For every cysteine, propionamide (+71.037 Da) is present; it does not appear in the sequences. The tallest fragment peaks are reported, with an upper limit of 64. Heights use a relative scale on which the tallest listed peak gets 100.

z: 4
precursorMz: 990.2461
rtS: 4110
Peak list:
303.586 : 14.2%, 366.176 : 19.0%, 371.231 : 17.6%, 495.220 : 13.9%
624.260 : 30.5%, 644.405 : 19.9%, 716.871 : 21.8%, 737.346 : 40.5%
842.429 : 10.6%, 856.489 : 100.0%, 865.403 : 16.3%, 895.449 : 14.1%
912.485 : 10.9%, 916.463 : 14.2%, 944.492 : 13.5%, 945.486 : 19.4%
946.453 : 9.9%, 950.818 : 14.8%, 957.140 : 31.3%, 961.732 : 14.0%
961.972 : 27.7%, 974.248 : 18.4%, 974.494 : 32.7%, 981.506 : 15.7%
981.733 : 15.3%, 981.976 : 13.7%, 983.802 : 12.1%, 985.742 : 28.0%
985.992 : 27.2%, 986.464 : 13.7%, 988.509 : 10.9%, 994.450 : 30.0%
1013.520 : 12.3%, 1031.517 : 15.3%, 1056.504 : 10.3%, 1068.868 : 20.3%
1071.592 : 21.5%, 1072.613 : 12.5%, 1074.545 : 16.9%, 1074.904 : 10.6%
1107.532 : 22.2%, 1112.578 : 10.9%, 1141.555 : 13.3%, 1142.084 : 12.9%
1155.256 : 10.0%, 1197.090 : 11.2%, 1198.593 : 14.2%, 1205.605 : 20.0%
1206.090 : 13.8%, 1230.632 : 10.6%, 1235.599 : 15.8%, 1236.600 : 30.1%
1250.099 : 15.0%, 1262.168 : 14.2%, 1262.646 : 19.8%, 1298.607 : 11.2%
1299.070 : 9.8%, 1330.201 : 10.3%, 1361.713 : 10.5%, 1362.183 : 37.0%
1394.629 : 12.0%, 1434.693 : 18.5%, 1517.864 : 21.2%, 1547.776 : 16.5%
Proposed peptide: LHDEEIQELQAQIQEQHVQ[+0.9840]IDM[+15.9949]DVSKPDLTAALR (prob. 35%) / LHDEEIQELQAQIQEQHVQIDM[+15.9949]DVSKPDLTAALR at M+1 (prob. 30%) / LHDEEIQELQAQIQEQ[+0.9840]HVQIDM[+15.9949]DVSKPDLTAALR (prob. 15%) / LHDEEIQELQAQIQ[+0.9840]EQHVQIDM[+15.9949]DVSKPDLTAALR (prob. 5%)
From protein: Vimentin (VIM, P48616); Location: 237-270; Observed mass: 3956.955 Da
Ion assignments for the first candidate: 366.176: b3; 495.220: b4; 624.260: b5; 644.405: y6; 716.871: y13^2; 737.346: b6; 856.489: y8; 865.403: b7; 895.449: y16^2; 961.972: y33^4; 974.248: parent-CH4SO^4; 974.494: parent-CH4SO^4 iso1; 985.742: parent-H2O^4; 985.992: parent-NH3^4; 994.450: b8; 1013.520: y18^2; 1074.545: y28^3; 1107.532: b9; 1142.084: y20^2; 1155.256: y30^3; 1197.090: b20-H2O^2; 1206.090: b20^2; 1230.632: y22-CH4SO^2; 1235.599: b10; 1236.600: y32^3; 1262.646: y22^2; 1362.183: y24^2; 1394.629: b23^2; 1434.693: b12; 1547.776: b13

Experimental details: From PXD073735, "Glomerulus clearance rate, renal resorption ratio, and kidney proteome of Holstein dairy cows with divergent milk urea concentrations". The specimen is from Bos taurus. Sample details: strain: German Holstein; material: kidney cortex and medulla; medium: total mixed ration, 15% crude protein. Enzyme: trypsin. MS used: Q Exactive HF.